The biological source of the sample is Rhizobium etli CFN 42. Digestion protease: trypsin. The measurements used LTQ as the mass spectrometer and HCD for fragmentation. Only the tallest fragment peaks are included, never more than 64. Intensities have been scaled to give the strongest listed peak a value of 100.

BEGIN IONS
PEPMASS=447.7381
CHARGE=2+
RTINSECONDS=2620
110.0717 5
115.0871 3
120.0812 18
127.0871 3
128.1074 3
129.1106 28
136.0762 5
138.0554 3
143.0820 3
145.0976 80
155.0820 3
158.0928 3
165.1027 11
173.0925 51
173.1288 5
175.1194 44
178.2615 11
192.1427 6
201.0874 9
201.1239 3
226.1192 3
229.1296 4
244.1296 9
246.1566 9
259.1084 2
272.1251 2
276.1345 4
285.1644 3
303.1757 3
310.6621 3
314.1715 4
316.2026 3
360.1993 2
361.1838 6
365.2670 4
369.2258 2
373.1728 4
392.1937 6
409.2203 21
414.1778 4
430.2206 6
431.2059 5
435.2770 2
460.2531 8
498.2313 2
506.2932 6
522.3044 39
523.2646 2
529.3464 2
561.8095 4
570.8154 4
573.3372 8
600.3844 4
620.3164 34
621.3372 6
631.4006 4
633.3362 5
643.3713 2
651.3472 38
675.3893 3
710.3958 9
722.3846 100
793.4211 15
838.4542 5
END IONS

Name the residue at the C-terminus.
Arginine (R)

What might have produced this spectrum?
TAAEIYAR
Assignment confidence: firm, 99%
Lower-ranked matches: none in contention

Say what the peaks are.
115.0871 (internal AA-CO) | 136.0762 (immonium Y) | 143.0820 (internal AA) | 145.0976 (a2) | 155.0820 (b2-H2O) | 158.0928 (y1-NH3) | 173.0925 (b2) | 175.1194 (y1) | 201.0874 (internal AE) | 226.1192 (b3-H2O) | 229.1296 (y2-NH3) | 244.1296 (b3) | 246.1566 (y2) | 272.1251 (internal AAE) | 314.1715 (internal AEI) | 373.1728 (b4) | 392.1937 (y3-NH3) | 409.2203 (y3) | 522.3044 (y4) | 633.3362 (y5-H2O) | 651.3472 (y5) | 722.3846 (y6) | 793.4211 (y7)

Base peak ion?
What appears at m/z 722.3846 is y6, namely the last 6 residues (AEIYAR), charge 1+.

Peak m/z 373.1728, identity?
It is b4 at m/z 373.1728: the first 4 residues (TAAE), charge 1+.

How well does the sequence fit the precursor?
The calculated m/z comes out at 447.7376, for an error of +1.1 ppm.

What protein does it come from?
Nucleoside 2-deoxyribosyltransferase protein (RHE_CH01713, Q2K9H8), residues 49 to 56.